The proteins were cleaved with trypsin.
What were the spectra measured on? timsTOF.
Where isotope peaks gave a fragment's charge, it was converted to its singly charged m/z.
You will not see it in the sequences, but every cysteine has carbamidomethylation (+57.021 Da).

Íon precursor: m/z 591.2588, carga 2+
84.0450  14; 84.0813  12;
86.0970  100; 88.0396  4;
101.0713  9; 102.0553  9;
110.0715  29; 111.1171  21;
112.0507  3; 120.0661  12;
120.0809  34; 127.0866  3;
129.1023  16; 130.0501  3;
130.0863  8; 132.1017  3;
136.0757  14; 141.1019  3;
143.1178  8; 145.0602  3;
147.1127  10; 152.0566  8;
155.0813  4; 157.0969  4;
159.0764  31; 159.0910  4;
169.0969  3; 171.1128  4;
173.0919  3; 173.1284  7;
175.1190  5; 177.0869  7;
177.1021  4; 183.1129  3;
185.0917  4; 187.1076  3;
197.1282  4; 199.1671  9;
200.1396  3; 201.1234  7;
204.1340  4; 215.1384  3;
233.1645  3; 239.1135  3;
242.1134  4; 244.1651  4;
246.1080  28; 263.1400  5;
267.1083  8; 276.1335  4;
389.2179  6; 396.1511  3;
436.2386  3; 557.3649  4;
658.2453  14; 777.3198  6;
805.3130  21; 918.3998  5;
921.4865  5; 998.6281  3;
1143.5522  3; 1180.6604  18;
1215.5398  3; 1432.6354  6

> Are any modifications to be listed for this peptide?
Nope.

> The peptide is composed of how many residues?
It has 10 residues.

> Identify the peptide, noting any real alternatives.
HEEFDFISGT 0.99

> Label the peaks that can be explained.
84.0450 -> E-18 immonium; 86.0970 -> L/I immonium; 88.0396 -> D immonium; 102.0553 -> y1-18; 110.0715 -> H immonium; 120.0661 -> y1; 120.0809 -> F immonium; 145.0602 -> int SG; 159.0764 -> y2-18; 173.1284 -> int IS-28; 177.0869 -> y2; 183.1129 -> int IS-18; 201.1234 -> int IS; 239.1135 -> a2; 246.1080 -> y3-18; 267.1083 -> b2; 396.1511 -> b3; 658.2453 -> b5; 777.3198 -> a6; 805.3130 -> b6; 918.3998 -> b7